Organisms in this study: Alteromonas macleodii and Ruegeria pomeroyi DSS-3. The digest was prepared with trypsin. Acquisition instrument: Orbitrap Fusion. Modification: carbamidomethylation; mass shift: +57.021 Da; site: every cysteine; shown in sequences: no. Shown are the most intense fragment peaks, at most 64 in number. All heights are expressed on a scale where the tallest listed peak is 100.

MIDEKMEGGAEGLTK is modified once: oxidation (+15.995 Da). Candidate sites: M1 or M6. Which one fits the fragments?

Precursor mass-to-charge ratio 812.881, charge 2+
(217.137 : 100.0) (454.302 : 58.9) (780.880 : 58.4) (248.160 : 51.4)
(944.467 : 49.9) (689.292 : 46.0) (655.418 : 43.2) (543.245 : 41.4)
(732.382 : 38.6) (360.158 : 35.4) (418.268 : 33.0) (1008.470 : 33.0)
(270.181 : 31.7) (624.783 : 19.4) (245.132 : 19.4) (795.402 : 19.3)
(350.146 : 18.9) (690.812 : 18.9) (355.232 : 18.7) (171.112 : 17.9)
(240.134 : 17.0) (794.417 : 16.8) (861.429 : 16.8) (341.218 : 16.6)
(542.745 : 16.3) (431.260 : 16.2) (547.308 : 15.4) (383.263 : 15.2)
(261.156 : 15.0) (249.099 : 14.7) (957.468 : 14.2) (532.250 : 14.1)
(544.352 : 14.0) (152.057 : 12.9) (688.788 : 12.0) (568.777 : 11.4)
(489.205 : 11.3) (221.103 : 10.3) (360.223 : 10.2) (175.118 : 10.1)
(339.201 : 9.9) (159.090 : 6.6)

Supporting ion data: b2+ at 245.132, b3+ at 360.158 and y10+ at 1008.470. Fit: M6, not M1. The site turns out to be M6: MIDEKM(ox)EGGAEGLTK.

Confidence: confident, 99%
Identified fragments: 248.160: y2+, 418.268: y4+, 547.308: y5+, 732.382: y8+, 861.429: y9+, 1008.470: y10+, 568.777: y11++, 690.812: y13++, 245.132: b2+, 360.158: b3+, 489.205: b4+, 689.292: b13++, 944.467: y10-CH4SO+, 624.783: y12-NH3++, 217.137: a2+, 780.880: p-CH4SO++, 171.112: int. GL